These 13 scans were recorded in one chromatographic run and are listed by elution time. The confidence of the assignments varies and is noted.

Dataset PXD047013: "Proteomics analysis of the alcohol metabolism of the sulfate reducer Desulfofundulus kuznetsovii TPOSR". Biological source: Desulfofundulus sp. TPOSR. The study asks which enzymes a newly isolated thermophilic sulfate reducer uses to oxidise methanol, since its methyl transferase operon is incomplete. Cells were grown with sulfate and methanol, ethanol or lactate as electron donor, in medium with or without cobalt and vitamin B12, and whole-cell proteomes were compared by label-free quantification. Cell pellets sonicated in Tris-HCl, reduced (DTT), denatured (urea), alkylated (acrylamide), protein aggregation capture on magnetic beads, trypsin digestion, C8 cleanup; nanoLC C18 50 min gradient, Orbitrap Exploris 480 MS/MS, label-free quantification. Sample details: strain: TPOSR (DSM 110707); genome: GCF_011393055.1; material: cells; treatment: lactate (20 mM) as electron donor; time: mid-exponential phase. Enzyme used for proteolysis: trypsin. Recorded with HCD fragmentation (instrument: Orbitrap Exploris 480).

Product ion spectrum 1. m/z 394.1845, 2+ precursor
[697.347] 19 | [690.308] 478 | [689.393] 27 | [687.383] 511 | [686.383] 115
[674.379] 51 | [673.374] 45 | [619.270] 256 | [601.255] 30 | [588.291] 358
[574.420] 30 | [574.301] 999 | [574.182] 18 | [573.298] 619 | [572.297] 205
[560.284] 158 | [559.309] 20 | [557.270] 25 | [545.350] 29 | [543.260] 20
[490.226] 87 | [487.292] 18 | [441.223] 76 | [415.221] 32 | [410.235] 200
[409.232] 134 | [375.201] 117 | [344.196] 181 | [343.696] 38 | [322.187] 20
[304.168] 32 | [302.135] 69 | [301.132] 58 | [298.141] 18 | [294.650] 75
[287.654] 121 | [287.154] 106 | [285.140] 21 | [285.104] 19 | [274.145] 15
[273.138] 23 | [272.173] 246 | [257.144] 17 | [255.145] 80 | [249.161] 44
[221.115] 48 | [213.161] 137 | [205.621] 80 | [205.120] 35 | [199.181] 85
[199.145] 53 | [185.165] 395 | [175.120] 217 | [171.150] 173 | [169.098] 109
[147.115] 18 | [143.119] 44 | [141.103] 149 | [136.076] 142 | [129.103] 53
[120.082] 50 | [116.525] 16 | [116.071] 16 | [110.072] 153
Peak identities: y1+ at 175.120 | y3+ at 375.201 | y4+ at 490.226 | y5+ at 619.270 | y6+ at 690.308 | b2+ at 169.098 | b3+ at 298.141 | y5-H2O+ at 601.255 | y5-H2O++ at 301.132 | a2+ at 141.103
First choice: PAEDAER
P(correct): 0.99
Mods: none | Cleavages seen: 5 of 6

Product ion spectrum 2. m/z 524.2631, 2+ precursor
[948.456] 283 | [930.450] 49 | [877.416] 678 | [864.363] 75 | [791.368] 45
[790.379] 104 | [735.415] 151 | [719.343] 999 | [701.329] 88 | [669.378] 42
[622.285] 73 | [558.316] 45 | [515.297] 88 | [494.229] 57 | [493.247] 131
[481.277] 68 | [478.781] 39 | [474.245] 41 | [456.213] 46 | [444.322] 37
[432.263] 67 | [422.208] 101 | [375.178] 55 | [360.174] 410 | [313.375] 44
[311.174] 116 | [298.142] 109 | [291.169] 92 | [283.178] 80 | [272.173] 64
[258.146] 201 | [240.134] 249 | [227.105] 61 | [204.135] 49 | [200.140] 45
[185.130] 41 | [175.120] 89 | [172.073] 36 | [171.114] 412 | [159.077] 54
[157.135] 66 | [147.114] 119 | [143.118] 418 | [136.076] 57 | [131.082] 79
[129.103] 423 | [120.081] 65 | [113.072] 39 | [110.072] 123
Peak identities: y1+ at 147.114 | y2+ at 204.135 | y3+ at 291.169 | y4+ at 422.208 | y5+ at 493.247 | y6+ at 622.285 | y7+ at 719.343 | y7++ at 360.174 | y8+ at 790.379 | y9+ at 877.416 | y10+ at 948.456 | b2+ at 171.114 | b3+ at 258.146 | y1-H2O+ at 129.103 | y7-H2O+ at 701.329 | y10-H2O+ at 930.450 | b3-H2O+ at 240.134 | b4-H2O+ at 311.174 | a2+ at 143.118 | internal-AS-CO at 131.082 | internal-AS at 159.077 | internal-PE at 227.105 | internal-APE at 298.142
First choice: VASAPEAMSGK
P(correct): 0.99
Mods: none | Cleavages seen: 10 of 10

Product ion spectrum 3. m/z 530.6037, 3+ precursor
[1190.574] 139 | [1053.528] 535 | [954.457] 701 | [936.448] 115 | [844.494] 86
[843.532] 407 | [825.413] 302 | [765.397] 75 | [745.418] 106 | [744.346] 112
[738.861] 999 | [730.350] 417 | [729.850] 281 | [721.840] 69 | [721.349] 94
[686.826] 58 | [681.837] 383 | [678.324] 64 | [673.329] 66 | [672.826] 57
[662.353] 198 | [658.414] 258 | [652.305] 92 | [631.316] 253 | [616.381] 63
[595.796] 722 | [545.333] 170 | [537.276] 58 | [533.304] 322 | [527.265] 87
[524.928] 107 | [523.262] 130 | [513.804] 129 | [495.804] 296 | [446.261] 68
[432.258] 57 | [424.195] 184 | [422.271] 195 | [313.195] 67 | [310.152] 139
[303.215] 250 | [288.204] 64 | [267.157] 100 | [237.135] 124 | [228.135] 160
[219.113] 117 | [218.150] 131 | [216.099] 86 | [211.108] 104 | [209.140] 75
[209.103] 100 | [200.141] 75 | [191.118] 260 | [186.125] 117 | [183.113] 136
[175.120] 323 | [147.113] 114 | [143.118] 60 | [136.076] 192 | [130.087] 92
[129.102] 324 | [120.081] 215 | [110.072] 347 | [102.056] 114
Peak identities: y1+ at 175.120 | y2+ at 303.215 | y3+ at 432.258 | y4+ at 533.304 | y4++ at 267.157 | y5+ at 662.353 | y6+ at 825.413 | y7+ at 954.457 | y8+ at 1053.528 | y8++ at 527.265 | y9+ at 1190.574 | y9++ at 595.796 | y10++ at 631.316 | y11++ at 681.837 | y12++ at 738.861 | b2+ at 228.135 | b5+ at 537.276 | b7+ at 765.397 | y7-H2O+ at 936.448 | y11-H2O++ at 672.826 | y11-NH3++ at 673.329 | y12-H2O++ at 729.850 | y12-NH3++ at 730.350 | b2-NH3+ at 211.108 | a2+ at 200.141 | p-NH3+++ at 524.928 | internal-AH at 209.103 | internal-HV-CO at 209.140 | internal-NT at 216.099 | internal-HV at 237.135 | internal-TAH at 310.152 | internal-NTAH at 424.195 | immonium E at 102.056 | immonium H at 110.072 | immonium Y at 136.076
First choice: INTAHVEYETEKR
P(correct): 0.99
Mods: none | Cleavages seen: 12 of 12 | Source protein: Elongation factor Tu (tuf, A0A1M6M036)

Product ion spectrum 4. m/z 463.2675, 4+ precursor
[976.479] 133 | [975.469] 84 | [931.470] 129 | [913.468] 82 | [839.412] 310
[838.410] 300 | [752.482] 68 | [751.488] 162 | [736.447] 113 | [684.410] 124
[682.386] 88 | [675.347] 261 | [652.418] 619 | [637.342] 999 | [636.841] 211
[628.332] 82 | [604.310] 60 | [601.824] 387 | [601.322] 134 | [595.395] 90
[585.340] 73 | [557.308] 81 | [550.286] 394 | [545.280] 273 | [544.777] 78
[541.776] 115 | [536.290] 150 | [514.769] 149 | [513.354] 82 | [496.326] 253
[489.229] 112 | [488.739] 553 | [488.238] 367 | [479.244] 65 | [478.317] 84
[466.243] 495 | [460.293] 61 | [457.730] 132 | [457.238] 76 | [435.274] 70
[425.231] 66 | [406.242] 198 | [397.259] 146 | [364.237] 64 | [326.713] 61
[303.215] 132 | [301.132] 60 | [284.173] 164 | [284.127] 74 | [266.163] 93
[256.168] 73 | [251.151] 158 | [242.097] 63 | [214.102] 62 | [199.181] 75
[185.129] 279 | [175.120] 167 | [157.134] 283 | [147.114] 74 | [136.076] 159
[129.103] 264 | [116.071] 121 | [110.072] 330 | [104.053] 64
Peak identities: y1+ at 147.114 | y2+ at 284.173 | y3+ at 397.259 | y4+ at 496.326 | y5+ at 595.395 | y6+ at 652.418 | y6++ at 326.713 | y7+ at 751.488 | y9++ at 460.293 | y1-H2O+ at 129.103 | y2-H2O+ at 266.163 | y4-H2O+ at 478.317 | immonium H at 110.072
First choice: RTKEDAIDPAVGVVLHK isolated at M+2
P(correct): 0.99
Mods: none | Cleavages seen: 8 of 16 | Source protein: Pyrimidine-nucleoside phosphorylase (GFC01_07255, A0A6N7ISH9)

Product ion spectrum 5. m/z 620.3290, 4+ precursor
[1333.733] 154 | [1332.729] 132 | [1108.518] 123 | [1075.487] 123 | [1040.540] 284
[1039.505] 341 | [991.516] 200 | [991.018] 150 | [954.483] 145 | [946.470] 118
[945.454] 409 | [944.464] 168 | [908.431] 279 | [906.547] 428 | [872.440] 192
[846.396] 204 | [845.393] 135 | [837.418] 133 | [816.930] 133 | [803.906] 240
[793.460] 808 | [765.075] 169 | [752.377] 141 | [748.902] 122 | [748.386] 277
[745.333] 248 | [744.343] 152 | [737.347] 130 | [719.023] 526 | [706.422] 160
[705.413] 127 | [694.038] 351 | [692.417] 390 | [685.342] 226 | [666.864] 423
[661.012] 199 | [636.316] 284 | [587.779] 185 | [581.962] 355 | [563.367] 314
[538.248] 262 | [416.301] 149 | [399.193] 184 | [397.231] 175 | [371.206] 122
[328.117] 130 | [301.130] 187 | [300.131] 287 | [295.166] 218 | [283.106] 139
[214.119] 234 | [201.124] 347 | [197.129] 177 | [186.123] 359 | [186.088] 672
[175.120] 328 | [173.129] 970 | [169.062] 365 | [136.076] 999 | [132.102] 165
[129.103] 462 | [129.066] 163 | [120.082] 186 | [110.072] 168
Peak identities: y4+ at 563.367 | y5+ at 692.417 | y6+ at 793.460 | y6++ at 397.231 | y7+ at 906.547 | y11+ at 1332.729 | y11++ at 666.864 | y12++ at 748.386 | y13++ at 816.930 | y16++ at 991.018 | y16+++ at 661.012 | y17++ at 1040.540 | y17+++ at 694.038 | y19+++ at 765.075 | b2+ at 186.088 | b3+ at 300.131 | b4+ at 399.193 | b13++ at 737.347 | y1-H2O+ at 129.103 | y14-NH3++ at 872.440 | b2-NH3+ at 169.062 | b3-NH3+ at 283.106 | a4+ at 371.206 | internal-PDD at 328.117 | immonium H at 110.072 | immonium F at 120.082 | immonium Y at 136.076 | y16++ iso1 at 991.516 | y11+ iso1 at 1333.733
First choice: GQNVVGYKHYPDDVLTEFIK(fo)K
P(correct): 0.75
Alternatives: GQNVVGYKHYPDDVLT(fo)EFIKK, 0.05; other, 0.20
Localization is not certain.

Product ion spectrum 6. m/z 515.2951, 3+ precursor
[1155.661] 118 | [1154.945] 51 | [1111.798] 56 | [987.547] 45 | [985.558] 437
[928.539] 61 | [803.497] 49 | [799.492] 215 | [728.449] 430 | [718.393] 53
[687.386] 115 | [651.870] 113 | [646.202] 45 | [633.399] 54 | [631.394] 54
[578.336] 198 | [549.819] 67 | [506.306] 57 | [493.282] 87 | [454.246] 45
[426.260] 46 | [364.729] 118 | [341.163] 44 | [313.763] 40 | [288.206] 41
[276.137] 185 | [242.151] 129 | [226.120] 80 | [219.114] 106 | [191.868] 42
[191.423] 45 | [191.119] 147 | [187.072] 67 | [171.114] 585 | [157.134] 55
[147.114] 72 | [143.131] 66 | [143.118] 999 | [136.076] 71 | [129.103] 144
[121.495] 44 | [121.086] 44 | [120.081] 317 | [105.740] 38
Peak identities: y1+ at 147.114 | y5+ at 631.394 | y6+ at 728.449 | y6++ at 364.729 | y7+ at 799.492 | y8+ at 928.539 | y9+ at 985.558 | y9++ at 493.282 | y10++ at 549.819 | y11+ at 1155.661 | y11++ at 578.336 | y12++ at 651.870 | y13++ at 687.386 | b2+ at 171.114 | b3+ at 242.151 | y1-H2O+ at 129.103 | a2+ at 143.118 | internal-GE at 187.072 | internal-AF-CO at 191.119 | internal-AF at 219.114 | internal-APG at 226.120 | internal-AFG at 276.137 | internal-PGW at 341.163 | internal-PGWL at 454.246 | immonium F at 120.081 | immonium F iso1 at 121.086
First choice: GLAFGLGEAPGWLKK
P(correct): 0.99
Mods: none | Cleavages seen: 10 of 14 | Source protein: Heterodisulfide reductase subunit B (SAMN02745219_00999, A0A1M6DU41)

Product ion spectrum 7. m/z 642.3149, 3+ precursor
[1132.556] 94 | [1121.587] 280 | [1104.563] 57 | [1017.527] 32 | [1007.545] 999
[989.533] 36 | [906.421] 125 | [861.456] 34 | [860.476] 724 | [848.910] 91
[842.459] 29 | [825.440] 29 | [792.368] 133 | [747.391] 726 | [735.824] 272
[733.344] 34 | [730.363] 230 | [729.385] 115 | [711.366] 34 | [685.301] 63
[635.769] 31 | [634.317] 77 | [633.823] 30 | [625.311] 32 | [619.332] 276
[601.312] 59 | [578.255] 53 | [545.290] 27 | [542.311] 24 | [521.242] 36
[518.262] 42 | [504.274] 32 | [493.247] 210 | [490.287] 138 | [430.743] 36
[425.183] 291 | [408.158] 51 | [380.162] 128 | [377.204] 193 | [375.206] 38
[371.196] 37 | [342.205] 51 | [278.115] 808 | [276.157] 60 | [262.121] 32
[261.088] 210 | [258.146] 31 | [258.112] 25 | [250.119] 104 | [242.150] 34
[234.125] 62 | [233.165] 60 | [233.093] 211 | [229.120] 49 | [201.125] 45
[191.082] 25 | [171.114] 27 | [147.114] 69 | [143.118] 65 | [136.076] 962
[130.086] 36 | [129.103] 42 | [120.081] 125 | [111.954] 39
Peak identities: y4+ at 545.290 | y6+ at 733.344 | y13++ at 635.769 | y14++ at 685.301 | y15++ at 735.824 | y16++ at 792.368 | y17++ at 848.910 | y18++ at 906.421 | b2+ at 229.120 | b3+ at 342.205 | a2+ at 201.125
First choice: LDLLTVDGAGGGTGMSPWR plus a sodium ion in place of a proton (+21.982 Da), site not determined
P(correct): 0.40
Alternatives: other, 0.60

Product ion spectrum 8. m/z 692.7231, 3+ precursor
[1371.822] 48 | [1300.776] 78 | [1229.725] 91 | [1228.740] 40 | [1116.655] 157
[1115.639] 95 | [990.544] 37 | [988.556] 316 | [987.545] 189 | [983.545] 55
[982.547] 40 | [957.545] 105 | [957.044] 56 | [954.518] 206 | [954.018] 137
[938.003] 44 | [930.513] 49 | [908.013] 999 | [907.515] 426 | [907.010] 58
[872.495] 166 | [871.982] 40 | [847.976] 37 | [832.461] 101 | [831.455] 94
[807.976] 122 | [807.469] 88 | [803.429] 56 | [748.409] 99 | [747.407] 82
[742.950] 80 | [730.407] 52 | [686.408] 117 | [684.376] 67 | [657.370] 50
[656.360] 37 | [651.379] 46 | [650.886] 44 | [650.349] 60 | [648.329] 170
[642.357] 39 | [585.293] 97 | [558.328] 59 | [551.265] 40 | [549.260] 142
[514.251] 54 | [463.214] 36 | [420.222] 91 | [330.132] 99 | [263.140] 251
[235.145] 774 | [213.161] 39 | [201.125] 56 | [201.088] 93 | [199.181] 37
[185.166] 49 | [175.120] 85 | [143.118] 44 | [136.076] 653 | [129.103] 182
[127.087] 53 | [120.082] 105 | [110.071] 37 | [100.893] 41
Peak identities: y1+ at 175.120 | y6+ at 730.407 | y7+ at 831.455 | y8+ at 930.513 | y9+ at 987.545 | y10+ at 1115.639 | y10++ at 558.328 | y11+ at 1228.740 | y17++ at 907.010 | b2+ at 263.140 | b4+ at 463.214 | a2+ at 235.145 | internal-AEE at 330.132 | immonium Y at 136.076 | y7+ iso1 at 832.461 | y17++ iso1 at 907.515 | y9+ iso1 at 988.556
First choice: YVAEEIAALKGVTLEELAR isolated at M+1
P(correct): 0.99
Mods: none | Cleavages seen: 9 of 18 | Source protein: TatD DNase family protein (SAMN02745219_02115, A0A1M6HVH7)

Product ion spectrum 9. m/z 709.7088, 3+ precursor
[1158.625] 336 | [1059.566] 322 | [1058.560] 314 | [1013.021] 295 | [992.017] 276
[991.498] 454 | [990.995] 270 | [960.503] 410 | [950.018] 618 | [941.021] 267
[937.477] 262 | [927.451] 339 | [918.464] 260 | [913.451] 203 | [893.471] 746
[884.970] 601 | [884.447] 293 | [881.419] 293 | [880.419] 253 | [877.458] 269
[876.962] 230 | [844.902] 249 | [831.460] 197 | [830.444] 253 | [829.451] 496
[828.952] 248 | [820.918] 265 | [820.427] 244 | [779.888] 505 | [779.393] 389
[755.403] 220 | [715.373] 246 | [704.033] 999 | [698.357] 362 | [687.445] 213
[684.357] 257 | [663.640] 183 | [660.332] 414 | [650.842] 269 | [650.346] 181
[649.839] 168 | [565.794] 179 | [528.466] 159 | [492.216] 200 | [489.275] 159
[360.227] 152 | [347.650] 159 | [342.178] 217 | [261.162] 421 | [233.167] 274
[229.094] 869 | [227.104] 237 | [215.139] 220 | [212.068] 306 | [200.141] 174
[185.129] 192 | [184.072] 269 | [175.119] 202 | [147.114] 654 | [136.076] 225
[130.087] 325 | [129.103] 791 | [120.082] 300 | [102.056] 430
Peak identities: y1+ at 147.114 | y6+ at 687.445 | y14++ at 828.952 | y15++ at 893.471 | y16++ at 950.018 | b2+ at 229.094 | b3+ at 342.178 | b7+ at 830.444 | b17++ at 990.995 | y1-H2O+ at 129.103 | y1-NH3+ at 130.087 | y14-NH3++ at 820.427 | y15-NH3++ at 884.970 | y16-H2O++ at 941.021 | b2-NH3+ at 212.068 | p-NH3+++ at 704.033 | internal-FIV at 360.227 | internal-EFIV at 489.275 | immonium E at 102.056 | immonium F at 120.082 | b17++ iso1 at 991.498
First choice: NNIEFIVDSLEKVEALKK and a calcium ion in place of two protons (+37.947 Da), position not fixed by the fragments
P(correct): 0.40
Alternatives: other, 0.60

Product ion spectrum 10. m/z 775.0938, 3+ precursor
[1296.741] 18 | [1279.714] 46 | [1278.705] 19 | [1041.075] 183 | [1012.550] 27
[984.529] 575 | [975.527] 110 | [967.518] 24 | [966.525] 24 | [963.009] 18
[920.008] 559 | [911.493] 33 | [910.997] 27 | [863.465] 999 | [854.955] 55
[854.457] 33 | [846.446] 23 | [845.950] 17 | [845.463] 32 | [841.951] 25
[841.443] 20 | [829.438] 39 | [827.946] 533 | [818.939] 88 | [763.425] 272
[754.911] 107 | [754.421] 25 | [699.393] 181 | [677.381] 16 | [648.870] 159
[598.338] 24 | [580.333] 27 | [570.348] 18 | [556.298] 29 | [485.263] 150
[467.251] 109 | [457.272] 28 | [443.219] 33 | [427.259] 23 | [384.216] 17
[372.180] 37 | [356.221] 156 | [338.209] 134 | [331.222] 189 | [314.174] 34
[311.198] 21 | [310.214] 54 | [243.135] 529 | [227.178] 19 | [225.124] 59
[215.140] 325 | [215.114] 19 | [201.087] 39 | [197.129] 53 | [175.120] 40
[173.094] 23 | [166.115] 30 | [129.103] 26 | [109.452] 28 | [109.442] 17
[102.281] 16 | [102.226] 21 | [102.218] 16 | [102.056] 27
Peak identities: y1+ at 175.120 | y2+ at 331.222 | y2++ at 166.115 | y11+ at 1296.741 | y11++ at 648.870 | y12++ at 699.393 | y13++ at 763.425 | y14++ at 827.946 | y15++ at 863.465 | y16++ at 920.008 | y17++ at 984.529 | y18++ at 1041.075 | b2+ at 243.135 | b3+ at 356.221 | b4+ at 485.263 | y11-NH3+ at 1279.714 | y13-H2O++ at 754.421 | y13-NH3++ at 754.911 | y14-H2O++ at 818.939 | y15-H2O++ at 854.457 | y15-NH3++ at 854.955 | y16-H2O++ at 910.997 | y16-NH3++ at 911.493 | y17-H2O++ at 975.527 | b2-H2O+ at 225.124 | b3-H2O+ at 338.209 | b4-H2O+ at 467.251 | b5-H2O+ at 580.333 | a1+ at 102.056 | a2+ at 215.140 | a4+ at 457.272 | internal-AE-CO at 173.094 | internal-AE at 201.087 | internal-LI at 227.178 | internal-ELA at 314.174 | internal-VE(me)E at 372.180 | internal-IELA at 427.259 | internal-ELAE at 443.219
First choice: ELIELAEQTPAAVE(me)ELID(me)RR
P(correct): 0.35
Alternatives: ELIELAEQTPAAVEE(me)LID(me)RR, 0.35; ELIELAEQTPAAVE(me)E(me)LIDRR, 0.15; other, 0.15
Localization is not certain.
Source protein: Methionine--tRNA ligase (metG, A0A1M6HVC8)

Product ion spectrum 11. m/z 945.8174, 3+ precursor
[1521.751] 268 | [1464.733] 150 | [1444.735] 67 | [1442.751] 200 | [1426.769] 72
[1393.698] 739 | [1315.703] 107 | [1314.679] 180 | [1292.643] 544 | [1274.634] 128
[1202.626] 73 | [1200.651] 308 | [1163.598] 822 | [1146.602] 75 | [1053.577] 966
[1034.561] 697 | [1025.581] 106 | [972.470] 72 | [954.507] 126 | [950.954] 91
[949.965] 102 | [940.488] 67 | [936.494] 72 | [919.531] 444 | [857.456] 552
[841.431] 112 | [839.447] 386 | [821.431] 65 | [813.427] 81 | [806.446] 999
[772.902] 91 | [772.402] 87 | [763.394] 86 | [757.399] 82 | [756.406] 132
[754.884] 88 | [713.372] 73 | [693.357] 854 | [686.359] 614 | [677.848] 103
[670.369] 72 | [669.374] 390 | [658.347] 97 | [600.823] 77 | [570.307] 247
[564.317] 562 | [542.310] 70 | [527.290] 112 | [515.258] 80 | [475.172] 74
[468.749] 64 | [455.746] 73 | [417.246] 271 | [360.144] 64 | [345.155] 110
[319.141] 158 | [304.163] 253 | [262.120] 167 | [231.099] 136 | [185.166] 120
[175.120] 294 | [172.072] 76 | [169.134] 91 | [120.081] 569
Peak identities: none
First choice: no confident match

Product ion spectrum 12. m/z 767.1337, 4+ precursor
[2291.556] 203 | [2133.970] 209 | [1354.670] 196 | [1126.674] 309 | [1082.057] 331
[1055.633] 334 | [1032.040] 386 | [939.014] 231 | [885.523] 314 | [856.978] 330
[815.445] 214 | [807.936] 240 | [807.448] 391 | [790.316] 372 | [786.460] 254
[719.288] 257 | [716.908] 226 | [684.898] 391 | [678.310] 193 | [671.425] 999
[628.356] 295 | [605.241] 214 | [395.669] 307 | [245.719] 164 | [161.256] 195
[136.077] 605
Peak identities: y6+ at 671.425 | y7+ at 786.460 | y8+ at 885.523 | y10+ at 1055.633 | y11+ at 1126.674 | y12++ at 628.356 | y13++ at 684.898 | y15++ at 807.448 | y16++ at 856.978 | y20++ at 1082.057 | b6+ at 605.241 | b7+ at 719.288 | b8+ at 790.316 | immonium Y at 136.077
First choice: PDGMGFNALTGEYVNMIEAGIVDPAKVTR
P(correct): 0.90
Mods: none | Cleavages seen: 13 of 28 | Source protein: Chaperonin GroEL (groEL, A0A1M6E6S5)

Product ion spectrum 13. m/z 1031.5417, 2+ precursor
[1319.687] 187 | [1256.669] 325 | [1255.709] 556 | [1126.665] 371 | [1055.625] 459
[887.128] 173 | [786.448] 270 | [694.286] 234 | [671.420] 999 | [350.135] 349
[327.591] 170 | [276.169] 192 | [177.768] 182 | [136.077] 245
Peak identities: y2+ at 276.169 | y6+ at 671.420 | y7+ at 786.448 | y10+ at 1055.625 | y11+ at 1126.665 | y12+ at 1255.709 | b3+ at 350.135 | b6+ at 694.286 | immonium Y at 136.077
First choice: GEYVNMIEAGIVDPAKVTR
P(correct): 0.90
Mods: none | Cleavages seen: 8 of 18